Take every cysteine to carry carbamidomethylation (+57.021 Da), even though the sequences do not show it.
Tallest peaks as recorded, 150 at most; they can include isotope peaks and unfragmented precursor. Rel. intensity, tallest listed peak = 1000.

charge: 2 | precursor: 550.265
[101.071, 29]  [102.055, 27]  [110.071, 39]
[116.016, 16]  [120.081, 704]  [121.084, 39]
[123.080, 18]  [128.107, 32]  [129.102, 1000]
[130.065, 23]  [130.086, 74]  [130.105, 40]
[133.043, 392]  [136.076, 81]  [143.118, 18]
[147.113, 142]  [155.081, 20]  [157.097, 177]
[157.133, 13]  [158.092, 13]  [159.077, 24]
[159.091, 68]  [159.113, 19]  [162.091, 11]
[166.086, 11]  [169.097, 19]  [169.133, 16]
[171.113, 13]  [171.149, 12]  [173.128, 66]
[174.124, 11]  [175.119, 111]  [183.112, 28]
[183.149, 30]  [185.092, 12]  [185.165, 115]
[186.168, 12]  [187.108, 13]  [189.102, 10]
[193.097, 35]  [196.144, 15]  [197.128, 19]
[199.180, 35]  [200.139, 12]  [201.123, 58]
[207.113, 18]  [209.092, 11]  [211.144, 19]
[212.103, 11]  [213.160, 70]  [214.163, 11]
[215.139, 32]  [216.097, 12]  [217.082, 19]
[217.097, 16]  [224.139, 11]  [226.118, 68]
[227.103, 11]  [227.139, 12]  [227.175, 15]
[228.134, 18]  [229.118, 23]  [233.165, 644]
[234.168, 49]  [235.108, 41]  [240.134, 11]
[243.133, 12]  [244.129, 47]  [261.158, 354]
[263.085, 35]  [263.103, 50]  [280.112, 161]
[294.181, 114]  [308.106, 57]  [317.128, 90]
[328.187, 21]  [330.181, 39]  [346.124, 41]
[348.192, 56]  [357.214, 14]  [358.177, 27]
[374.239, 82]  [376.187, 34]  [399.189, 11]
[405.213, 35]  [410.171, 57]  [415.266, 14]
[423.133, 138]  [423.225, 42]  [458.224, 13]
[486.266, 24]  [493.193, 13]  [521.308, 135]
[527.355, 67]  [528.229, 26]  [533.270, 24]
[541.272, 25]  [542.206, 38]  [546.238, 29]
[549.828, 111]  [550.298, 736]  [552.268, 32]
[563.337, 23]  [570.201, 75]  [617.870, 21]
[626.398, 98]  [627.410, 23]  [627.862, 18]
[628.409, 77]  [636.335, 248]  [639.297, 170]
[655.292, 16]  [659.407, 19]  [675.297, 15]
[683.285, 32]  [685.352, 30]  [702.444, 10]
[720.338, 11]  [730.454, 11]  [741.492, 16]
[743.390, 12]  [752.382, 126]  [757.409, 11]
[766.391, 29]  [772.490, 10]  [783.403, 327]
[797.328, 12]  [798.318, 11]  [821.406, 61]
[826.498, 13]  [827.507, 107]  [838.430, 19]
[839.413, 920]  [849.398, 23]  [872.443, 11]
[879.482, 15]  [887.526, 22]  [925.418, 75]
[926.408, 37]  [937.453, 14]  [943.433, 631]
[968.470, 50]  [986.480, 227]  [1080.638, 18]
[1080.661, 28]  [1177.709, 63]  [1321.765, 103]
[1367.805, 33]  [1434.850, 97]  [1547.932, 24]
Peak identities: 147.113 -> y1 +K; 261.158 -> y2 +N; 374.239 -> y3 +L; 521.308 -> y4 +F; 636.335 -> y5 +D; 783.403 -> y6 +F; 943.433 -> y7 +C; 157.097 -> b2 +GV; 317.128 -> b3 +C; 130.086 -> y1-17; 244.129 -> y2-17; 357.214 -> y3-17; 925.418 -> y7-18; 926.408 -> y7-17; 129.102 -> a2; 200.139 -> int LN-28; 228.134 -> int LN; 235.108 -> int FD-28; 263.103 -> int FD; 280.112 -> int CF-28; 308.106 -> int CF; 376.187 -> int DFL; 410.171 -> int FDF; 423.133 -> int CFD; 570.201 -> int CFDF; 120.081 -> imm(F); 133.043 -> imm(C(cam)); 121.084 -> imm(F) iso1; 130.105 -> a2 iso1
Best hit: GVCFDFLNK [0.99]
Explained intensity: 45%

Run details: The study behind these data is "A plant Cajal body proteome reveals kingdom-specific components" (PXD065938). Species sampled: Nicotiana benthamiana. Recorded for this sample: material: leaf nuclear fractions and isolated Cajal bodies; extract: fluorescence-activated sorted nuclei and particles, crosslink reversed; method: label-free, Orbitrap Exploris 480, top20 HCD; pooled peak list. The proteins were cleaved with trypsin. Where isotope peaks gave a fragment's charge, it was converted to its singly charged m/z.